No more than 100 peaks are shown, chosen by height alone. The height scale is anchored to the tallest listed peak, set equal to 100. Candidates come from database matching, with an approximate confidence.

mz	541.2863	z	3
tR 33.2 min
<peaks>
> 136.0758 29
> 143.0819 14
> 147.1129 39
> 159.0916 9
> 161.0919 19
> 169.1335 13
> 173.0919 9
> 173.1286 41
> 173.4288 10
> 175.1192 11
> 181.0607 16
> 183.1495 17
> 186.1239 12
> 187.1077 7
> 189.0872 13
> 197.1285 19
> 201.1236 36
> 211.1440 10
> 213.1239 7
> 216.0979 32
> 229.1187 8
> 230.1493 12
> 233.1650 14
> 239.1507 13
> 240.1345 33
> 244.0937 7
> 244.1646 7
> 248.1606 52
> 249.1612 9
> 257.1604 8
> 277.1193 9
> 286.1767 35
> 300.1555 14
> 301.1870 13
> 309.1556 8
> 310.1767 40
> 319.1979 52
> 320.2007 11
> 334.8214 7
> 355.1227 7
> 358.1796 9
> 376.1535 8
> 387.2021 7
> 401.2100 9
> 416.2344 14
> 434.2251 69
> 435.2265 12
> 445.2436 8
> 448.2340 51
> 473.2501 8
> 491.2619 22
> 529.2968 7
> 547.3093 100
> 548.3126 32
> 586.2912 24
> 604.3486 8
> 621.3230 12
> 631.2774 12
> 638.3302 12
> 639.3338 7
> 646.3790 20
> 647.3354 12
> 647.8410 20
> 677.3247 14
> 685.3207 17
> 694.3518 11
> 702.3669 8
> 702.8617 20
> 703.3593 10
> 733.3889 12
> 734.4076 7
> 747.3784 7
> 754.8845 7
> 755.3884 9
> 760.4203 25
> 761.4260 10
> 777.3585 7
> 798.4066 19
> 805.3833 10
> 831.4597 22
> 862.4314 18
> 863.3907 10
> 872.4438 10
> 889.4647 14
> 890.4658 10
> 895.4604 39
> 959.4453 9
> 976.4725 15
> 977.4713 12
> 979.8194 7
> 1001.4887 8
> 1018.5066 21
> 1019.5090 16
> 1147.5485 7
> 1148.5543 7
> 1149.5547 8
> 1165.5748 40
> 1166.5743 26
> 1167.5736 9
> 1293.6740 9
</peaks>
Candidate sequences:
#1 LSQKFEENVLDATK, probability 0.99
PTMs: none
Bonds covered: 13 of 13
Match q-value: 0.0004
Precursor neutral mass: 1620.837 Da
Matched peaks: 147.1129: y1 +K, 248.1606: y2 +T, 319.1979: y3 +A, 434.2251: y4 +D, 547.3093: y5 +L, 646.3790: y6 +V, 760.4203: y7 +N, 889.4647: y8 +E, 1018.5066: y9 +E, 1165.5748: y10 +F, 1293.6740: y11 +K, 647.3354: y11 2+, 754.8845: y13 2+ +SQ, 201.1236: b2 +LS, 604.3486: b5 +QKF, 733.3889: b6 +E, 862.4314: b7 +E, 976.4725: b8 +N, 230.1493: y2-H2O, 529.2968: y5-H2O, 872.4438: y8-NH3, 1001.4887: y9-NH3, 638.3302: y11-H2O 2+, 702.3669: y12-H2O 2+, 702.8617: y12-NH3 2+, 959.4453: b8-NH3, 173.1286: a2, 301.1870: a3, 173.0919: int AT, 216.0979: int SQ, 229.1187: int LD, 244.0937: int EN, 257.1604: int QK, 277.1193: int FE, 300.1555: int LDA, 491.2619: int SQKF, 249.1612: y2 13C, 320.2007: y3 13C, 435.2265: y4 13C, 548.3126: y5 13C, 703.3593: y12-NH3 2+ 13C, 755.3884: y13 2+ 13C, 761.4260: y7 13C, 890.4658: y8 13C, 977.4713: b8 13C, 1019.5090: y9 13C, 1166.5743: y10 13C, 1167.5736: y10 13C2

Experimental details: Proteins were cut into peptides with trypsin. Peptides were fragmented with HCD and the spectra were recorded on Orbitrap Fusion.